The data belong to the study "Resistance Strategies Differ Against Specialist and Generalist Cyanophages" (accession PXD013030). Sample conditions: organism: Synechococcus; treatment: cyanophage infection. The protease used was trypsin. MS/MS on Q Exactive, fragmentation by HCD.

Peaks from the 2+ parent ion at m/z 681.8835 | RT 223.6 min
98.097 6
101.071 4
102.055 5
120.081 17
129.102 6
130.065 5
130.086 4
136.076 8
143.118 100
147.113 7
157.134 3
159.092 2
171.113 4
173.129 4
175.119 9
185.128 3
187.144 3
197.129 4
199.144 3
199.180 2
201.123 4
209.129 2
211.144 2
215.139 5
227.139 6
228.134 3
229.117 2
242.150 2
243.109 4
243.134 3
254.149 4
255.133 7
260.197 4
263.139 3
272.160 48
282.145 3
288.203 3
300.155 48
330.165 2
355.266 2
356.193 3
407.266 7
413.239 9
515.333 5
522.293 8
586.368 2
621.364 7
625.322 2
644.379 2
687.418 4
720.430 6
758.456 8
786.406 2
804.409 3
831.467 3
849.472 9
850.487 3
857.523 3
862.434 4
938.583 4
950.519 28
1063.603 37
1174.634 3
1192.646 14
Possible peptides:
* [Carbamidomethyl]-LELTEVVDFLK | 80%
* another sequence or form | 20%
Annotation:
- 147.113: y(1)+
- 260.197: y(2)+
- 407.266: y(3)+
- 522.293: y(4)+
- 621.364: y(5)+
- 720.430: y(6)+
- 849.472: y(7)+
- 950.519: y(8)+
- 1063.603: y(9)+
- 1192.646: y(10)+
- 171.113: b(1)+
- 300.155: b(2)+
- 413.239: b(3)+
- 129.102: y(1)-H2O+
- 130.086: y(1)-NH3+
- 831.467: y(7)-H2O+
- 1174.634: y(10)-H2O+
- 282.145: b(2)-H2O+
- 625.322: b(5)-H2O+
- 143.118: a(1)+
- 272.160: a(2)+
- 187.144: internal LT-CO
- 197.129: internal LT-H2O
- 199.144: internal VV
- 201.123: internal EV-CO
- 215.139: internal LT
- 229.117: internal EV
- 243.134: internal EL
- 330.165: internal TEV
- 102.055: immonium E
- 120.081: immonium F